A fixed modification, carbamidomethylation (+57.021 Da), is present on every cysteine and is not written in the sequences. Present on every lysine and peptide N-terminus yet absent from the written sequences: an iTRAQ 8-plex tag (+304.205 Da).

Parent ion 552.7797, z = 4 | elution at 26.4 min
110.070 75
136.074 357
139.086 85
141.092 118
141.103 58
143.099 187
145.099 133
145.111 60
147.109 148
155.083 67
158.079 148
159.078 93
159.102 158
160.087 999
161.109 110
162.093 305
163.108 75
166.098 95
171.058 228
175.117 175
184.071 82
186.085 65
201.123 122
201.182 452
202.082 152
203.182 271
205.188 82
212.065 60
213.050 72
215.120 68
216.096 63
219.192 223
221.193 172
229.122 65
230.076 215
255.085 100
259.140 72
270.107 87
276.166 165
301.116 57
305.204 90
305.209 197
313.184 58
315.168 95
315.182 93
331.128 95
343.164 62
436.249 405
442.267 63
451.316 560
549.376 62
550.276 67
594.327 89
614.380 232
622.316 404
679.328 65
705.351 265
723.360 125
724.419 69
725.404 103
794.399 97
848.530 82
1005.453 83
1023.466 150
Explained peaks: 451.316: y1 +K, 614.380: y2 +Y, 436.249: b1 +M, 622.316: b3 +DA, 723.360: b4 +T, 794.399: b5 +A, 1023.466: b7 +ND, 725.404: y3-NH3, 705.351: b4-H2O, 1005.453: b7-H2O, 594.327: a3, 136.074: imm(Y), 305.209: tag ion
Putative peptide: MDATANDITNDQYK, probability 0.99
Modified residues: only the fixed ones
Calculated monoisotopic mass: 2207.0990 Da
Precursor error: -4.2 ppm
Share of listed intensity explained: 31%
Bonds covered: 7 of 13
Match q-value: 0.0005
Neutral mass: 2207.090 Da

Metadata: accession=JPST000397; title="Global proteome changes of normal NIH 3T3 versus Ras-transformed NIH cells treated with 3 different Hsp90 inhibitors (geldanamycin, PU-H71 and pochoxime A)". This sample is of Mus musculus origin. Sample conditions: material: cultured fibroblast cells; time: 24 h treatment; medium: DMEM with 10% fetal bovine serum; mixed in run: normal NIH-3T3 and Ras-transformed NIH-3T3 cells treated with vehicle (DMSO), geldanamycin, PU-H71 or pochoxime A. For digestion, trypsin was used. Instrument: TripleTOF 5600.